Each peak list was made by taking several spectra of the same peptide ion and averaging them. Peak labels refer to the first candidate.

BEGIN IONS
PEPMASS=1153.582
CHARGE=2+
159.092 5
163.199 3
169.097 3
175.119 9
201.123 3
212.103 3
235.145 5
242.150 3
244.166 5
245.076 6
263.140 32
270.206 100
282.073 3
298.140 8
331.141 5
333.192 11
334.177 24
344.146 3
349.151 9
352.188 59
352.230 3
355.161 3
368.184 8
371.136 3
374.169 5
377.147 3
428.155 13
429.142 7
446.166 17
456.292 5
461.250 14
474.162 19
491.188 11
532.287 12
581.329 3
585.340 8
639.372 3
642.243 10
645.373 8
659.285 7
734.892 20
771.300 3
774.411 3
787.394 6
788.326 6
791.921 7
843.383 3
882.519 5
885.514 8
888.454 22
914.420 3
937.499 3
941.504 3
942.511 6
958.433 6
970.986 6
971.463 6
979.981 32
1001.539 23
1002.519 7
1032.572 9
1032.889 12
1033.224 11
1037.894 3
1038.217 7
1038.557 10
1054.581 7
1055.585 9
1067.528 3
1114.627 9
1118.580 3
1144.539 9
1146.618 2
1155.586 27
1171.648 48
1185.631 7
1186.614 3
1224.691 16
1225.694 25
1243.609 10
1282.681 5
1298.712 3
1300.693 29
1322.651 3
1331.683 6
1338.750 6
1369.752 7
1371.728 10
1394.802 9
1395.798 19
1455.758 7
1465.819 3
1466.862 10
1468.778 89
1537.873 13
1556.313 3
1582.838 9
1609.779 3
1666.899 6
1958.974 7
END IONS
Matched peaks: Imm-W 159.092 | internal LAG 242.150 | internal PAE 298.140 | y2 333.192 | internal PAEG 355.161 | y4 461.250 | y5 532.287 | internal PAEGLI 581.329 | y6 645.373 | y14 2+ 734.892 | y7 774.411 | y15 2+ 791.921 | y8 888.454 | y19-NH3 2+ 970.986 | y9 1001.539 | y10 1114.627 | y11 1171.648 | y12-H2O 1282.681 | y12 1300.693 | y13 1371.728 | y14 1468.778 | y15 1582.838
Peptide: GYKGNGFNPAEGLINELAGAWK
Chance of being right: 99%
Not ruled out: none
PTMs: none
Monoisotopic mass: 2305.1491 Da
Matched intensity: 31%
Cleavages seen: 13 of 21
Species: Escherichia coli
Order not shown by the fragments: G1-F7, G19-A20, W21-K22

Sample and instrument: Organism(s): Escherichia coli. Fragmentation mode: HCD.